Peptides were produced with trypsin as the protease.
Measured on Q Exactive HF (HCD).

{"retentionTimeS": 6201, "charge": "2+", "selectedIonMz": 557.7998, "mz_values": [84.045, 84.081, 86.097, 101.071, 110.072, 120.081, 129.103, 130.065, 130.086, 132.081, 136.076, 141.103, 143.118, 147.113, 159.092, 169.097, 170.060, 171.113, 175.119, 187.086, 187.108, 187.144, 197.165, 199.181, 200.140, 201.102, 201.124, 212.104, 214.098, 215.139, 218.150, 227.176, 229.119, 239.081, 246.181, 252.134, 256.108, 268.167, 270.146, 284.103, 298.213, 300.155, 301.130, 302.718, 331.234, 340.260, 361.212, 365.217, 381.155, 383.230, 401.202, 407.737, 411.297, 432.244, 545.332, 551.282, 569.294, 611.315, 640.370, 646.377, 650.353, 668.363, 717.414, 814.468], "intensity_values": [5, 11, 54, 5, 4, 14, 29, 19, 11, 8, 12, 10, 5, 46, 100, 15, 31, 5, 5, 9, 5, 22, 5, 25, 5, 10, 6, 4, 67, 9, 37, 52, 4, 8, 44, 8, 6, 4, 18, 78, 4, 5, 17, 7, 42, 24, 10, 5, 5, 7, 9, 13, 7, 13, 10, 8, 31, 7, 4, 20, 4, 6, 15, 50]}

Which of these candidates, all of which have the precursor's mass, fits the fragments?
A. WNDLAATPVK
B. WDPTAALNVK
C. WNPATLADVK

C.

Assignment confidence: near certain
Annotation: 84.081 (immonium K-NH3) | 86.097 (immonium L/I) | 129.103 (y1-H2O) | 130.086 (y1-NH3) | 141.103 (internal-PA-CO) | 147.113 (y1) | 159.092 (immonium W) | 169.097 (internal-PA) | 187.144 (internal-TL-CO) | 212.104 (internal-NP) | 215.139 (internal-TL) | 246.181 (y2) | 252.134 (internal-PAT-H2O) | 270.146 (internal-PAT) | 284.103 (b2-NH3) | 300.155 (internal-LAD) | 301.130 (b2) | 361.212 (y3) | 381.155 (b3-NH3) | 383.230 (internal-PATL) | 401.202 (internal-TLAD) | 407.737 (y8²⁺) | 432.244 (y4) | 545.332 (y5) | 569.294 (internal-PATLAD) | 646.377 (y6) | 717.414 (y7) | 814.468 (y8)